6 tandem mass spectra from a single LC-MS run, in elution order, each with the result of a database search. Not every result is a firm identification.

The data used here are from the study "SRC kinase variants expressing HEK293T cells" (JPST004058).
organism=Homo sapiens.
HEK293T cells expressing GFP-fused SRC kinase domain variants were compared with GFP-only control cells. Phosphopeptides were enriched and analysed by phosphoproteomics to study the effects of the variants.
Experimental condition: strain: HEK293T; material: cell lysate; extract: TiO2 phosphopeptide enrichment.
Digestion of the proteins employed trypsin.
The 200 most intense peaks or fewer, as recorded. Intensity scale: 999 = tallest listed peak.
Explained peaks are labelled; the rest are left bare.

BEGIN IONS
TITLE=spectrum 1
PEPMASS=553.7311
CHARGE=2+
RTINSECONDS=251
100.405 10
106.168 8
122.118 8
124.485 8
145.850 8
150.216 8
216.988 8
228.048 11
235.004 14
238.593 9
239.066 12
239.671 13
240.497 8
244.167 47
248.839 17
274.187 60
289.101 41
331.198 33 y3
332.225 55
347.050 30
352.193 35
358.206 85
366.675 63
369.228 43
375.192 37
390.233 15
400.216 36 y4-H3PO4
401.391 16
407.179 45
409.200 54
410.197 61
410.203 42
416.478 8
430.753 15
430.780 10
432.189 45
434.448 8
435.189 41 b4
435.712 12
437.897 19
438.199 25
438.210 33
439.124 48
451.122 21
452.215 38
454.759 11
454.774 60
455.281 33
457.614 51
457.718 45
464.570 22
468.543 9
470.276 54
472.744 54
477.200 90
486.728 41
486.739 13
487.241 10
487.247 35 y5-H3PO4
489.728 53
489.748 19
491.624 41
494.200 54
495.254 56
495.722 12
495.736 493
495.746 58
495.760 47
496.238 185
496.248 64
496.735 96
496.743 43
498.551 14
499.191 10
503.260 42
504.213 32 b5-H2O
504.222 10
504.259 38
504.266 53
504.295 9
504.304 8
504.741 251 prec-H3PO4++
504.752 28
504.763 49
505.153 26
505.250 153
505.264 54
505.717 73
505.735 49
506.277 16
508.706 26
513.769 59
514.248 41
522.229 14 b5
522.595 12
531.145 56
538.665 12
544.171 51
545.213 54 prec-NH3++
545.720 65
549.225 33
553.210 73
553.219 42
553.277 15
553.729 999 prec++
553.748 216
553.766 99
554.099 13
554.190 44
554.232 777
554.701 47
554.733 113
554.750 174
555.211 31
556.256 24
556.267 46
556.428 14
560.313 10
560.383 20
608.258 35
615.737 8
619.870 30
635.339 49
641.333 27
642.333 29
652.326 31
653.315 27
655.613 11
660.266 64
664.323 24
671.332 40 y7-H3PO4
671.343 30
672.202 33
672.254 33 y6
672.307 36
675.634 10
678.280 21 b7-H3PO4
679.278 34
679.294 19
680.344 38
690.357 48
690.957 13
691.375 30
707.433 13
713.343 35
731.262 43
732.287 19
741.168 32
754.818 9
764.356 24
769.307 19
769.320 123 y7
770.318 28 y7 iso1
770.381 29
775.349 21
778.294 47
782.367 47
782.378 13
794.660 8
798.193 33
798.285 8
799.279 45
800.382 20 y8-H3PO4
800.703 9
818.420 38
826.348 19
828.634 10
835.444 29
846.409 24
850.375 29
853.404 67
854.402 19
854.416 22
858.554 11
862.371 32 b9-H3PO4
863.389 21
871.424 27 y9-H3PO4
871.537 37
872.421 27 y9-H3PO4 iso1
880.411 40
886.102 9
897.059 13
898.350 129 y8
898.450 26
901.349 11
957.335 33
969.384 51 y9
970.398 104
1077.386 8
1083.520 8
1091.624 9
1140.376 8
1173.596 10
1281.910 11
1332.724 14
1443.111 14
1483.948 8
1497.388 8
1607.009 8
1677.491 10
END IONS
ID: HAEPSSS(ph)PSK (prob. 0.55) / HAEPS(ph)SSPSK (prob. 0.20) / HAEPSS(ph)SPSK (prob. 0.15) / HAEPSSSPS(ph)K (prob. 0.05)
These differ only in where the modification sits.
Neutral mass: 1105.448 Da

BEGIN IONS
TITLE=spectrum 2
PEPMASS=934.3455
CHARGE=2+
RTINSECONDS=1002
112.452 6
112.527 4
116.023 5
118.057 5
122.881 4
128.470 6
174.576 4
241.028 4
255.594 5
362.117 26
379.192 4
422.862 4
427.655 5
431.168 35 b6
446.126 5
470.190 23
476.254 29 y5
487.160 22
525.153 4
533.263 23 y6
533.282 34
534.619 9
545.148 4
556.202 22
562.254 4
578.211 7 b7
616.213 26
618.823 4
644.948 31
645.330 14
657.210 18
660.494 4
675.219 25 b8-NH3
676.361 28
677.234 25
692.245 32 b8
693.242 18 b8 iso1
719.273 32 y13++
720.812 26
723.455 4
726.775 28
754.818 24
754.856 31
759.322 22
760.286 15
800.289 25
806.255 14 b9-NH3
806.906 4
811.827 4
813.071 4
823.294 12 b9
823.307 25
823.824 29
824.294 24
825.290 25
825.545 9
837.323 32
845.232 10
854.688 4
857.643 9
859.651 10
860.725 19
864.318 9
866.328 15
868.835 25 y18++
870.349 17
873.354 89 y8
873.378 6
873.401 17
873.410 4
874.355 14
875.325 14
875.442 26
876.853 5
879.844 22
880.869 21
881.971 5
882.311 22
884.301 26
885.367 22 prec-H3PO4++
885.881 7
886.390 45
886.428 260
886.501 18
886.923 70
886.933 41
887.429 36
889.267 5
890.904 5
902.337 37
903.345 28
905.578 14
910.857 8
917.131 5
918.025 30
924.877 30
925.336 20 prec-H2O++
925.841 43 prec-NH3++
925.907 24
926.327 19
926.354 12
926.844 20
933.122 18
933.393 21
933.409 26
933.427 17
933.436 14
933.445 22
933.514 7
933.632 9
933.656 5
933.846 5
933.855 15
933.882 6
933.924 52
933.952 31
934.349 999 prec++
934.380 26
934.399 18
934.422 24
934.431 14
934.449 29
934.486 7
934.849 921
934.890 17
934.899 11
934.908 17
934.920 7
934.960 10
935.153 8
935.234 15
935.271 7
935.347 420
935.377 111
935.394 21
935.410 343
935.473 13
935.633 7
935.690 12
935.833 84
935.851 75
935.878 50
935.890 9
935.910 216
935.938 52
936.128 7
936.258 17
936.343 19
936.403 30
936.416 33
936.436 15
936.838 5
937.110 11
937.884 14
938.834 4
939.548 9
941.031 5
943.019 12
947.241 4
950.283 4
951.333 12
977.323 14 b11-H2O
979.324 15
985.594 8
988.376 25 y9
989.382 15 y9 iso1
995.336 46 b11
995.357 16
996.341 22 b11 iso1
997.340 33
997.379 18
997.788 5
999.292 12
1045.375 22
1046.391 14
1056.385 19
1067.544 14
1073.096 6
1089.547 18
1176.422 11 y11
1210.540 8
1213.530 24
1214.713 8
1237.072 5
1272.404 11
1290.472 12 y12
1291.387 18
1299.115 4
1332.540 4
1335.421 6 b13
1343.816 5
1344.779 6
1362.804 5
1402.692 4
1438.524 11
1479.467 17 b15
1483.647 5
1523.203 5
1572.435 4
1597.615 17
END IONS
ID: MGGGGAM(ox)NMGDPY(ph)GSGGQK (prob. 0.99)
Mods: oxidation on M7 and phosphorylation on Y13 | Matched intensity: 24% | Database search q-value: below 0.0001 | Neutral mass: 1866.676 Da | Order not fixed by the main ion series: G2-A6, P12-Y13, G16-K19

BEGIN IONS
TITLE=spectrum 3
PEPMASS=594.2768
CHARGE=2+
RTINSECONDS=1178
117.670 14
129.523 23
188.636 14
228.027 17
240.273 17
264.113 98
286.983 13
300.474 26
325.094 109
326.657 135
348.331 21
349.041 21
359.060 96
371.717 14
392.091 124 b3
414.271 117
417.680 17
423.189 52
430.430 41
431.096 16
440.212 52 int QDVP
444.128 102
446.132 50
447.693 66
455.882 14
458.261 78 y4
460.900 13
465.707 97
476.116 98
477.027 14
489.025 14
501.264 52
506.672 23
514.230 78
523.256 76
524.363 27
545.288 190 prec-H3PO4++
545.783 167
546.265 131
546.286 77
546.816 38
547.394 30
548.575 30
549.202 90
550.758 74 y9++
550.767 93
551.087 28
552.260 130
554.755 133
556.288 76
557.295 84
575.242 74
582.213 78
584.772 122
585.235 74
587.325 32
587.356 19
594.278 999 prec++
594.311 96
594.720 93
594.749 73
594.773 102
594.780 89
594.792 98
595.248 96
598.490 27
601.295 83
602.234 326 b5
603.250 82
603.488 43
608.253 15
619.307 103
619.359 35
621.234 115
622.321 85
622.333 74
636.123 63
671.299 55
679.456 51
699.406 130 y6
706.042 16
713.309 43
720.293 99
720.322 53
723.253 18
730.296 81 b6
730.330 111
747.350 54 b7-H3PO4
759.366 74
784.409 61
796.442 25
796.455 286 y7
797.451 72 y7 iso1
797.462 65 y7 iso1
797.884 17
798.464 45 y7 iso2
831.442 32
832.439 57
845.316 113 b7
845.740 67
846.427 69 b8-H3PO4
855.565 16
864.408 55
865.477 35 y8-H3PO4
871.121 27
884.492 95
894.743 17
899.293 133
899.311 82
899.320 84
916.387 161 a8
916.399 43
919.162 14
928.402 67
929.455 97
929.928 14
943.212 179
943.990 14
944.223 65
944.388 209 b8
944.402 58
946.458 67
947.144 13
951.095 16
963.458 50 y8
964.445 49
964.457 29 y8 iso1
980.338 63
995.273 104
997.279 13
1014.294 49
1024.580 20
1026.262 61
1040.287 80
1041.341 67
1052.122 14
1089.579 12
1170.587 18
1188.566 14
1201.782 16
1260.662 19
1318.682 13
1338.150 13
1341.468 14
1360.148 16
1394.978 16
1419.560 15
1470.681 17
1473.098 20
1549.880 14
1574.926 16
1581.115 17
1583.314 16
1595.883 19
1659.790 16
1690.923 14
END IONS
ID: SHS(ph)PIQDVPK (prob. 0.90) / S(ph)HSPIQDVPK (prob. 0.10)
These differ only in where the modification sits.
Mods: phosphorylation on S3 | Matched intensity: 31% | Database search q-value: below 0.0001 | Neutral mass: 1186.539 Da | Order not fixed by the main ion series: P9-K10

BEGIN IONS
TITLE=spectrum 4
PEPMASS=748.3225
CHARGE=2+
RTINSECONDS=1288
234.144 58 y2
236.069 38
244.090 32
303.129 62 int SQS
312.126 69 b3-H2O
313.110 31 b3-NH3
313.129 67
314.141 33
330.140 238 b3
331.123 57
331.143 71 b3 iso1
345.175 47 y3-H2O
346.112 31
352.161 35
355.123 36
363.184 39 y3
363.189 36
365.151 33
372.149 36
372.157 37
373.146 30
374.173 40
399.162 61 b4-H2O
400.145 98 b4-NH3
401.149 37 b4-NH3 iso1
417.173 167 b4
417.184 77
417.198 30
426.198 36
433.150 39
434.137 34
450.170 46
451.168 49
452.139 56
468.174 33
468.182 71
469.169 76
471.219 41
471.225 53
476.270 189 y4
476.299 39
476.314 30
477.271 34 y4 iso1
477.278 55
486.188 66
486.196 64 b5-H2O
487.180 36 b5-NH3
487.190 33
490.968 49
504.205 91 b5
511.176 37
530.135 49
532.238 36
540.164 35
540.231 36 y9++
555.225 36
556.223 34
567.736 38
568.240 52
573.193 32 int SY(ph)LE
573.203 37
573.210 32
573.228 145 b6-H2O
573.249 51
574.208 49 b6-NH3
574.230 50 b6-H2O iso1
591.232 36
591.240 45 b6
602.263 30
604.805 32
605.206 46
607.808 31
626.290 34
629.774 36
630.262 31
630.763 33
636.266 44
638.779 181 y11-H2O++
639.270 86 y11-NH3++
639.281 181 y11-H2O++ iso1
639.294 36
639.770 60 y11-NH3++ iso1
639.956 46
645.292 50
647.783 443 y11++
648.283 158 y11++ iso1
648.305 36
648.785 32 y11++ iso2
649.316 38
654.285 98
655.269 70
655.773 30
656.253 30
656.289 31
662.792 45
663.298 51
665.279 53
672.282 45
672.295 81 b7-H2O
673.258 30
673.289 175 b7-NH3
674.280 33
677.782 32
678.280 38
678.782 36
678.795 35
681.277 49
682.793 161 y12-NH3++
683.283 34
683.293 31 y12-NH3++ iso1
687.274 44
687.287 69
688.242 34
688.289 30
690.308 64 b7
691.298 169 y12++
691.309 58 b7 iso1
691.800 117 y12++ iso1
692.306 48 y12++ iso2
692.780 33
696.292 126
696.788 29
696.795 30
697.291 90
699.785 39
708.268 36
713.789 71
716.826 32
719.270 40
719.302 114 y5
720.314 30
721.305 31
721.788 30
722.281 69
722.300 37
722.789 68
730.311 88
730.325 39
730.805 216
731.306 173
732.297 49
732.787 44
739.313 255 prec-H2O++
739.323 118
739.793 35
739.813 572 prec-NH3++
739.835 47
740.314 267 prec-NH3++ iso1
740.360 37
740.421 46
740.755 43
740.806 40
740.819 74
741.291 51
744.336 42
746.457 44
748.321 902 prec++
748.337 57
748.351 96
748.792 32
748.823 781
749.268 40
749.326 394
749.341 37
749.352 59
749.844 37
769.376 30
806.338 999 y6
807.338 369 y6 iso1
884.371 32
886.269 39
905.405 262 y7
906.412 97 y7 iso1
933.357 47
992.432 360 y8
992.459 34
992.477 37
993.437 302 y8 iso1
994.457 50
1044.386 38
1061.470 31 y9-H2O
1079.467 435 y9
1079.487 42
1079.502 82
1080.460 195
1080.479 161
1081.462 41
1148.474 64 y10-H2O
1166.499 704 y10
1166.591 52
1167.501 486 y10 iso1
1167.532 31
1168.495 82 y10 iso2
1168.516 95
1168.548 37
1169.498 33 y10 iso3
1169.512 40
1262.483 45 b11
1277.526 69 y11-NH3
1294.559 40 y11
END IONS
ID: NSQSSSVSY(ph)LESK (prob. 0.99)
Mods: phosphorylation on Y9 | Matched intensity: 56% | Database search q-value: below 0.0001 | Neutral mass: 1494.630 Da | Order not fixed by the main ion series: S12-K13

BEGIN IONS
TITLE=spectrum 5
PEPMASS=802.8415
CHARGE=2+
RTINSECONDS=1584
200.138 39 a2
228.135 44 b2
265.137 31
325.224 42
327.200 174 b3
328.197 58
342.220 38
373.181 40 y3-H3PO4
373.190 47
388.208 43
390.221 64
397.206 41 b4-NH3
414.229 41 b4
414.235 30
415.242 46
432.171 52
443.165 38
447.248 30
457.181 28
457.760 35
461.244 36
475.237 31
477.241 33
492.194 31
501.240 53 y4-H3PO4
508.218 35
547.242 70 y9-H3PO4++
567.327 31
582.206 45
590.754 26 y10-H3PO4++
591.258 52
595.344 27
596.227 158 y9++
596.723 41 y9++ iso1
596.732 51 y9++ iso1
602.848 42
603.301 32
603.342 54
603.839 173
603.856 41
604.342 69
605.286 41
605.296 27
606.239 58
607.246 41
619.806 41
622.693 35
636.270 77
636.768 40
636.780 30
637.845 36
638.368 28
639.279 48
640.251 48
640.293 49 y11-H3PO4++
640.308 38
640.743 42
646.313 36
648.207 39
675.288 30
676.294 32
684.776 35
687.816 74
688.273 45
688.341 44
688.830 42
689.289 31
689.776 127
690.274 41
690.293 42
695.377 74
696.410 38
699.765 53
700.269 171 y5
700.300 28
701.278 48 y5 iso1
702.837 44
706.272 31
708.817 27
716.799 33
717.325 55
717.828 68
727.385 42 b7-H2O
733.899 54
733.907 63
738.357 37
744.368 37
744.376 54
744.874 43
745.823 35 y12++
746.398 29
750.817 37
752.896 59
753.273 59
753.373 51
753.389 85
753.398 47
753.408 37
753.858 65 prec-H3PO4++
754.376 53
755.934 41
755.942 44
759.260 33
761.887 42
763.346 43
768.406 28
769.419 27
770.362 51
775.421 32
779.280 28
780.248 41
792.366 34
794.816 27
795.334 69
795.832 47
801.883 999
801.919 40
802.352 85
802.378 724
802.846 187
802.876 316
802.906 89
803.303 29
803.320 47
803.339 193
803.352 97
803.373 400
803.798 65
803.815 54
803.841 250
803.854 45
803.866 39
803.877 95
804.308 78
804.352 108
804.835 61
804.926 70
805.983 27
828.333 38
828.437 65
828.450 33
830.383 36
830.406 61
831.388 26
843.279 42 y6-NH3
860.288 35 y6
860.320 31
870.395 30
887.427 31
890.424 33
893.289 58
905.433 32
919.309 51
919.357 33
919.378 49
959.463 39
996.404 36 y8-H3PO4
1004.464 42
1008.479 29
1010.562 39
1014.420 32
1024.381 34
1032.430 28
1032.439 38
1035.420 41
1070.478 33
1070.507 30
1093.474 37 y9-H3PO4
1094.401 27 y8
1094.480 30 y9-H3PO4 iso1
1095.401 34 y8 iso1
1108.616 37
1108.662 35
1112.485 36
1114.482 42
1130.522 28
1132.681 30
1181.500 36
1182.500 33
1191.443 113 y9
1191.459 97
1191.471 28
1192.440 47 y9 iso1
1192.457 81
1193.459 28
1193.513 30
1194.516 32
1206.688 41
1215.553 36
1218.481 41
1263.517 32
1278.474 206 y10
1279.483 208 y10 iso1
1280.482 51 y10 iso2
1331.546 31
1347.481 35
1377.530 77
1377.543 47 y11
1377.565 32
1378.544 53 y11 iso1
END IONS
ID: NLVSPAYC(cam)TQES(ph)R (prob. 0.90) / NLVSPAY(ph)C(cam)TQESR (prob. 0.05)
These differ only in where the modification sits.
Mods: carbamidomethylation on C8 and phosphorylation on S12 | Matched intensity: 17% | Neutral mass: 1603.668 Da | Order not fixed by the main ion series: A6-Y7, T9-R13

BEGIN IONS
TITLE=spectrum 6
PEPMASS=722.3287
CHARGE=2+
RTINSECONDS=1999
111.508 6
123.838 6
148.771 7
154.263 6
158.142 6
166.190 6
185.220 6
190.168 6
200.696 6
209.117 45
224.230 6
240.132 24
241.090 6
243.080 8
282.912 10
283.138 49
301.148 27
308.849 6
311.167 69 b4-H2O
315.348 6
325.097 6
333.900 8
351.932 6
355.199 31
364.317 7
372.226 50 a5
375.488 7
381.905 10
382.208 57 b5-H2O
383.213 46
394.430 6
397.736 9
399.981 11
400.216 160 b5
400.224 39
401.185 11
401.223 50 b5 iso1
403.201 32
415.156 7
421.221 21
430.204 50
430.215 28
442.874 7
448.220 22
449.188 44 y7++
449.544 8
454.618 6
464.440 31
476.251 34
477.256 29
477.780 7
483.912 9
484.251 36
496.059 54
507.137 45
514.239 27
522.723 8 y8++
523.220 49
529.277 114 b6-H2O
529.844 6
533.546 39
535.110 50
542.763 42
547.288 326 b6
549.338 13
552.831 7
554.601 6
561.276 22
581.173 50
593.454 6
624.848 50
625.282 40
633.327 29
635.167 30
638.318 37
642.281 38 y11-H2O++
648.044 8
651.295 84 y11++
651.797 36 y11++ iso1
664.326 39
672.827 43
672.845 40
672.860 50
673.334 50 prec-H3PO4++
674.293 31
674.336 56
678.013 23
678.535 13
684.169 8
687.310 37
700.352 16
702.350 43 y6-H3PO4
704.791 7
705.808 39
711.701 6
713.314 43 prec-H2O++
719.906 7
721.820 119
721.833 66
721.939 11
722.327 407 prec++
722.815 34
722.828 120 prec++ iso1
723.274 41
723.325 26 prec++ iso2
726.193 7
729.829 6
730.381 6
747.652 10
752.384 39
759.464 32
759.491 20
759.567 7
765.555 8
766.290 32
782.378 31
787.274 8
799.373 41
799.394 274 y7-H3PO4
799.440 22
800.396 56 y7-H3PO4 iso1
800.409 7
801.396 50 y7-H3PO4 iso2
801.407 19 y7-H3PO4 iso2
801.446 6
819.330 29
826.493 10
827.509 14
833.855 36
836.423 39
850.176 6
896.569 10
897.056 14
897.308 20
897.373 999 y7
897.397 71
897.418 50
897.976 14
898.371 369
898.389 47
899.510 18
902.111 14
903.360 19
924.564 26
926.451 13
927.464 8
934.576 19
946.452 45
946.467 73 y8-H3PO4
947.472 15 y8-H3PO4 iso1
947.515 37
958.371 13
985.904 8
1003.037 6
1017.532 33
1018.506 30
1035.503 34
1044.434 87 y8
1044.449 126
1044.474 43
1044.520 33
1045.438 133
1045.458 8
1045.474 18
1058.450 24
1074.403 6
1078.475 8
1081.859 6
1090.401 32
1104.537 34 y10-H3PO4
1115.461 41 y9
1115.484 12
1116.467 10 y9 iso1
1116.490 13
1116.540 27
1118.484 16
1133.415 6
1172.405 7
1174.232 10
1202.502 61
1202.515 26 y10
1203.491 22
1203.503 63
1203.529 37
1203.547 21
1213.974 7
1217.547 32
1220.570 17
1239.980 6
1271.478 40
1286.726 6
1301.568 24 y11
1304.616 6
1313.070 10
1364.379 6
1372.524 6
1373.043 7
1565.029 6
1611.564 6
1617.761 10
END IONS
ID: AAVSAFPTDS(ph)LER (prob. 0.70) / AAVSAFPT(ph)DSLER (prob. 0.30)
These differ only in where the modification sits.
Neutral mass: 1442.643 Da